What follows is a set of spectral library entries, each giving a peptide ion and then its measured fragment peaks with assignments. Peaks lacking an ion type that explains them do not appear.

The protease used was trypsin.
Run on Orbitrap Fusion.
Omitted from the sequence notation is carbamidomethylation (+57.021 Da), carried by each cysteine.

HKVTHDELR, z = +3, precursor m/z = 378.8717
(158.092 14) <y1-NH3>
(173.128 6) <VT-CO internal>
(175.119 53) <y1>
(201.124 6) <VT internal>
(211.119 5) <TH-CO internal>
(221.103 6) <TH-H2O internal>
(239.113 16) <TH internal>
(245.077 16) <DE internal>
(248.149 7) <b2-H2O>
(253.092 10) <HD internal>
(266.161 18) <b2>
(271.176 12) <y2-NH3>
(288.203 73) <y2>
(293.166 8) <b5-H2O^2+>
(302.172 20) <b5^2+>
(326.164 6) <y5-H2O^2+>
(335.169 41) <y5^2+>
(338.182 5) <VTH internal>
(347.219 7) <b3-H2O>
(354.140 6) <THD internal>
(359.686 12) <b6^2+>
(376.687 5) <y6-H2O^2+>
(385.693 22) <y6^2+>
(399.234 10) <y3-H2O>
(417.245 53) <y3>
(424.205 6) <b7^2+>
(438.283 11) <a4>
(448.266 9) <b4-H2O>
(466.277 14) <b4>
(499.274 8) <y8^2+>
(515.243 5) <y4-NH3>
(532.273 100) <y4>
(669.331 31) <y5>
(770.379 32) <y6>
(869.446 15) <y7>
P(correct): 99%